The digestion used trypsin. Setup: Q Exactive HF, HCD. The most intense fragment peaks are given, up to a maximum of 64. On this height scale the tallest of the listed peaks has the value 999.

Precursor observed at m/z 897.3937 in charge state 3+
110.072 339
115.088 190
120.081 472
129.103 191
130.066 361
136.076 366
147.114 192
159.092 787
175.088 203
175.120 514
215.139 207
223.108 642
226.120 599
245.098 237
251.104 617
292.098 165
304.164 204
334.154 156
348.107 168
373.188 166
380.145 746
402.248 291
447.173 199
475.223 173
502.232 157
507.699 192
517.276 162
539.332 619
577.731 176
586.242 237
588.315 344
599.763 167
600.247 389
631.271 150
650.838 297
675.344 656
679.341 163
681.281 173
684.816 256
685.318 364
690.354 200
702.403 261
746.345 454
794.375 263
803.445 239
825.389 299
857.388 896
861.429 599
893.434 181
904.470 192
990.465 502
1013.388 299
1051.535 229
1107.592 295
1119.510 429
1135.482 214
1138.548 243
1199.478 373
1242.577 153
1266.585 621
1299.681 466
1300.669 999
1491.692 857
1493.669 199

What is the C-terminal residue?
It is arginine (R).

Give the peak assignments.
175.12,y1 +R
402.25,y3 +LN
517.28,y4 +D
588.32,y5 +A
675.34,y6 +S
861.43,y7 +W
990.47,y8 +E
1119.51,y9 +E
1266.59,y10 +F
1491.69,y12 +PQ
746.35,y12(2+)
681.28,b7
1013.39,b10 +AM[Oxidation]N
1199.48,b11 +W
600.25,b11(2+)
1135.48,b11-CH4SO
373.19,int PQF
502.23,int PQFE
631.27,int PQFEE
110.07,immonium H
120.08,immonium F
159.09,immonium W

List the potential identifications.
ANHGPGM[Oxidation]AM[Oxidation]NWPQFEEWSADLNR, probability 0.99